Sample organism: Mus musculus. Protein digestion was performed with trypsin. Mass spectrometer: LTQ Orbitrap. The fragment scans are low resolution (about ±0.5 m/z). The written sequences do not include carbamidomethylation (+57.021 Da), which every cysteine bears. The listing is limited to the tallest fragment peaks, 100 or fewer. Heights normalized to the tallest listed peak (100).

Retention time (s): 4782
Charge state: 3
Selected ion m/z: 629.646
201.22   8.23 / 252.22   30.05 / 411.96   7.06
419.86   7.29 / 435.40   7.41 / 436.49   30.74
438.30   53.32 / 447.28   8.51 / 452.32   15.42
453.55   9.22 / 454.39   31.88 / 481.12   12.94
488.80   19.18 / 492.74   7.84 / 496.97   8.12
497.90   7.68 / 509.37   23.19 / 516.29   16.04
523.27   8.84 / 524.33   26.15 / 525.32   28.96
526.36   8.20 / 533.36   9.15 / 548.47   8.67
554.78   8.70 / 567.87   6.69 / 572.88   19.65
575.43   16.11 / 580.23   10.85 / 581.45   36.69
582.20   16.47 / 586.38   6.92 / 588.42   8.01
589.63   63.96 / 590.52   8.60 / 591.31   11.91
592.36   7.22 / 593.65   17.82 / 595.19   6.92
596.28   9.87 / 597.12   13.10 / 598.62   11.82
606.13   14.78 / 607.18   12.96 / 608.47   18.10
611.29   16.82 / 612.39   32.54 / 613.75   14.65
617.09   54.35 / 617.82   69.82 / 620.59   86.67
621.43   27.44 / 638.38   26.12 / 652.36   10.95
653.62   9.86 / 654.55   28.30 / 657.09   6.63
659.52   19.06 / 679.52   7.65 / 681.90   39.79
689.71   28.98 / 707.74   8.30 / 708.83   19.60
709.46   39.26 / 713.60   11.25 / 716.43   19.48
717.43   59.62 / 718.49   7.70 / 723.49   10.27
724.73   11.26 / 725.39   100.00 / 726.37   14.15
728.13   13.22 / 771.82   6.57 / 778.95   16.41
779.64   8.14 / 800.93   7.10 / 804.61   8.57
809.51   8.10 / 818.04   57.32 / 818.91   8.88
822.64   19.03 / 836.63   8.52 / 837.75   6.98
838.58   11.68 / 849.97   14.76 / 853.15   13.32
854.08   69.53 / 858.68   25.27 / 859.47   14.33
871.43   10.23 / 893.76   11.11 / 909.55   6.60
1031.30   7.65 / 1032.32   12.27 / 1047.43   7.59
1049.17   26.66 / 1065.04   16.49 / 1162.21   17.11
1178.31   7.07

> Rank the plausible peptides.
AVCM(+15.99)LSNTTAIAEAWAR(+6.02) [0.98]

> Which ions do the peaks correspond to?
y2 = 252.22; y3 = 438.30; y4 = 509.37; y5 = 638.38; y6 = 709.46; y7 = 822.64; y7++ = 411.96; y10++ = 548.47; y14++ = 778.95; b5 = 591.31; b10++ = 533.36; b11++ = 589.63; b14++ = 725.39; b16++ = 854.08; b10-H2O = 1047.43; y8++ or b8++ = 447.28; b9-H2O++ or y9-H2O++ = 488.80

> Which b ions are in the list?
b5, b10, b11, b14 and b16.

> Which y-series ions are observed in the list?
y2, y3, y4, y5, y6, y7, y10 and y14.

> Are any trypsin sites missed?
Missed cleavages: none.